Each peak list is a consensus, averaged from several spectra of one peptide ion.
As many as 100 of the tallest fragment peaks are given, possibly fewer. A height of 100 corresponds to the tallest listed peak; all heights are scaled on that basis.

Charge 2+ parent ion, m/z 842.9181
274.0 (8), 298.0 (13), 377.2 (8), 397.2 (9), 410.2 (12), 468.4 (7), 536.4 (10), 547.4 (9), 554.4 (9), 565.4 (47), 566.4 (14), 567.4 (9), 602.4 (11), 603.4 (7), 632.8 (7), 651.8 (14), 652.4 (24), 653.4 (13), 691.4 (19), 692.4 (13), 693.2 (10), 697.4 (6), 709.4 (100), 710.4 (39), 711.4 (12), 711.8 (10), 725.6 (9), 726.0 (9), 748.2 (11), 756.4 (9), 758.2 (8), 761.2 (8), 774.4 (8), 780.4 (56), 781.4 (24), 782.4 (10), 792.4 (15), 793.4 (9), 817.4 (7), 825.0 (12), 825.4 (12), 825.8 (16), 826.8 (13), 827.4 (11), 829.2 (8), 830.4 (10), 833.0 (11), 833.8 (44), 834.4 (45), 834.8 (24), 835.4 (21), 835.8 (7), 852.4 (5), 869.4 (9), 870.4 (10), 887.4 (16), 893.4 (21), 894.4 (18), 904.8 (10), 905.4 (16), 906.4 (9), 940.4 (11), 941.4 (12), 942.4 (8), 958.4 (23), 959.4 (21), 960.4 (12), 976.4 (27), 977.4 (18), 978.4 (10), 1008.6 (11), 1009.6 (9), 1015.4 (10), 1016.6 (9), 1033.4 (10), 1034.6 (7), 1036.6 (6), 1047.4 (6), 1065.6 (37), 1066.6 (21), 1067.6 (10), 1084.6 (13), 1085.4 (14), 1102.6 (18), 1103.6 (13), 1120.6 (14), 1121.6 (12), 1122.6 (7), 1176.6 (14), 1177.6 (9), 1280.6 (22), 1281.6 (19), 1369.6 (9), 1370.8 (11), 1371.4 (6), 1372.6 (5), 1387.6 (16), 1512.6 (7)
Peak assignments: 298.0 [y3], 397.2 [y4], 468.4 [y5], 565.4 [y6], 652.4 [y7], 709.4 [y8], 780.4 [y9], 893.4 [y10], 1008.6 [y11], 1065.6 [y12], 1280.6 [y14], 697.4 [y15^2+], 726.0 [y16^2+], 792.4 [b8], 905.4 [b9], 976.4 [b10], 1033.4 [b11], 1120.6 [b12], 1387.6 [b15], 691.4 [y8-H2O], 1047.4 [y12-H2O], 1176.6 [y13-NH3], 274.0 [b3-H2O], 602.4 [b6-H2O], 774.4 [b8-H2O], 887.4 [b9-H2O], 958.4 [b10-H2O], 1015.4 [b11-H2O], 1102.6 [b12-H2O], 1369.6 [b15-H2O], 1512.6 [b17-NH3], 377.2 [a4], 833.8 [parent-H2O^2+], 566.4 [y6 isotope], 653.4 [y7 isotope], 710.4 [y8 isotope], 781.4 [y9 isotope], 793.4 [b8 isotope], 906.4 [b9 isotope], 977.4 [b10 isotope], 1034.6 [b11 isotope], 1066.6 [y12 isotope], 1103.6 [b12-H2O isotope], 1121.6 [b12 isotope], 1177.6 [y13-NH3 isotope], 1281.6 [y14 isotope]
Ranking:
1) FSGISQGDLAGSPAVAAH	0.99
Modifications: none
Formula: C73H113N21O25
Explained intensity: 60%
Protein: Myoglobin (mb, Q6VN46)
Residues: 43-60
Stretches of unproven order: F1-S2, S5-Q6, A16-H18

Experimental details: This one is from Danio rerio. Tandem mass spectra were obtained by CID. Fragment m/z values are accurate only to about 0.5.